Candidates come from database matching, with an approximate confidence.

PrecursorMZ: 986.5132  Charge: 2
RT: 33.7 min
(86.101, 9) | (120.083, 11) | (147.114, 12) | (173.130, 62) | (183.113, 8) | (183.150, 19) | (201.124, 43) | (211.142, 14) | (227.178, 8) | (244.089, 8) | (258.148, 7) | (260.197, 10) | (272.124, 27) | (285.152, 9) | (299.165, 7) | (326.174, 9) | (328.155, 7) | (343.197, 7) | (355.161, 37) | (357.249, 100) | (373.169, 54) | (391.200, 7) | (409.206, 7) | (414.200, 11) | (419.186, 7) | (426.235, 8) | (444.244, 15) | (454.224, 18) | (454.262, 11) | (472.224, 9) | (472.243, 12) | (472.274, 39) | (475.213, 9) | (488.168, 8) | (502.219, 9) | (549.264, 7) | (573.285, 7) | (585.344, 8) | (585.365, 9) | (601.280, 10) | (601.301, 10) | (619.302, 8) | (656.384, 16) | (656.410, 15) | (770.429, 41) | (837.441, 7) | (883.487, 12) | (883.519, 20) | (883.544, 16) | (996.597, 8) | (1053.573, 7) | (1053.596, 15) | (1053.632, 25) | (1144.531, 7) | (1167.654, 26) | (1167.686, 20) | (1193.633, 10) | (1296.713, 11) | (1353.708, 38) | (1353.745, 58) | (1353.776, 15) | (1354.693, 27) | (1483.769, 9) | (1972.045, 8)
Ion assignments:
y1+ +K: 147.114
y2+ +I: 260.197
y3+ +P: 357.249
y4+ +D: 472.274
y5+ +L: 585.365
y6+ +A: 656.410
y7+ +N: 770.429
y8+ +L: 883.519
y9+ +L: 996.597
y10+ +G: 1053.632
y11+ +N: 1167.686
y12+ +E: 1296.713
y13+ +G: 1353.745
b2+ +TV: 201.124
b3+ +G: 258.148
b4+ +D: 373.169
b5+ +V: 472.243
b6+ +F: 619.302
y4-H2O+: 454.262
b2-H2O+: 183.113
b4-H2O+: 355.161
b5-H2O+: 454.224
b6-H2O+: 601.301
b15-NH3+: 1483.769
a2+: 173.130
a5+: 444.244
precursor+: 1972.045
internal PI-CO: 183.150
internal PI: 211.142
internal LL: 227.178
internal VGD: 272.124
internal LDP: 326.174
internal ENGL: 414.200
immonium F: 120.083
Proposed peptide: TVGDVFGENGLLNALDPIK 99%
Modified residues: none
Theoretical neutral mass: 1971.0313 Da
Precursor error: -9.9 ppm
Bonds covered: 17 of 18
Order taken from the database: T1-V2

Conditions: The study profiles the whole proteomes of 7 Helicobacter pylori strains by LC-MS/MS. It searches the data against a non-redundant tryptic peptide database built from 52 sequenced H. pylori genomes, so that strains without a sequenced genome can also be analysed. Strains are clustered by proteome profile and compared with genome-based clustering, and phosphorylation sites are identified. Recorded for this sample: organism: Helicobacter pylori. Peptides were produced with trypsin as the protease.